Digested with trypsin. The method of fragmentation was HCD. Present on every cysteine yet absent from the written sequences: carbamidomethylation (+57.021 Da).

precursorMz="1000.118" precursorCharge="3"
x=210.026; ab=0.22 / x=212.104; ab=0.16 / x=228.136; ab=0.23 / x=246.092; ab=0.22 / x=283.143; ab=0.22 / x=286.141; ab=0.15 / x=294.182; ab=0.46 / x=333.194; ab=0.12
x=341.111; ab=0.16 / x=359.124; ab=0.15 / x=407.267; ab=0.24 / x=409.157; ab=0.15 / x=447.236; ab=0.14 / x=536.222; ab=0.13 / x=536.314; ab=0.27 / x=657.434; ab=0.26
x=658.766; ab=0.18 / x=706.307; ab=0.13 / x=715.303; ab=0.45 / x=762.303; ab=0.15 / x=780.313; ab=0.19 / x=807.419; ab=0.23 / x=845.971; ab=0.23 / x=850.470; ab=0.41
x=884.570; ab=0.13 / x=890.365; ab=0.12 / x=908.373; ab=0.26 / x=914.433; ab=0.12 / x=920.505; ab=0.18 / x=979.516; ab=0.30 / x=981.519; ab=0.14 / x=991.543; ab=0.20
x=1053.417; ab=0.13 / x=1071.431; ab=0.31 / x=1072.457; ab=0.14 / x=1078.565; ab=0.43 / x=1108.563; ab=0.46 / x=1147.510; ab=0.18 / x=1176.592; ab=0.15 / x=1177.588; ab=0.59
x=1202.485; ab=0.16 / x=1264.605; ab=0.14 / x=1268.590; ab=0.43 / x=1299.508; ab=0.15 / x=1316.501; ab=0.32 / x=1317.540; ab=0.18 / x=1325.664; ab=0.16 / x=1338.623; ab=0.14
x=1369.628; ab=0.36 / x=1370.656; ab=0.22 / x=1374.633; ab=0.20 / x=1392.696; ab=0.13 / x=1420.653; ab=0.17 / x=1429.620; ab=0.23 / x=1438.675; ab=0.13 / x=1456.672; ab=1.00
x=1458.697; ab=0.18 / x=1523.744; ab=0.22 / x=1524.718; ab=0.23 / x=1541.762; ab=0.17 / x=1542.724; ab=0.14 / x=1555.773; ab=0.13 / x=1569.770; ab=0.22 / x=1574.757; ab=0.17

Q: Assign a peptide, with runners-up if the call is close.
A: EDDKYEQYMNLLSTCEESNIEIFK
Posterior probability: 99%

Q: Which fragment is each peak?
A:
NL internal: 228.136
MN internal: 246.092
y2: 294.182
y3: 407.267
YMN internal: 409.157
b8^2: 536.222
y4: 536.314
b10^2: 658.766
b11-H2O^2: 706.307
b11^2: 715.303
b6-H2O: 762.303
b6: 780.313
y7: 850.470
b7-H2O: 890.365
b7: 908.373
y8: 979.516
b8-H2O: 1053.417
b8: 1071.431
y9: 1108.563
b9: 1202.485
y10: 1268.590
b10-NH3: 1299.508
b10: 1316.501
y11: 1369.628
b11: 1429.620
y12-H2O: 1438.675
y12: 1456.672
y13: 1569.770
Another precursor seems to contribute: VADALTNAVAHVDDMPNALSALSDLHAHK [z=3] - b3 286.141, y7 807.419, y8 920.505, y9 991.543, y10 1078.565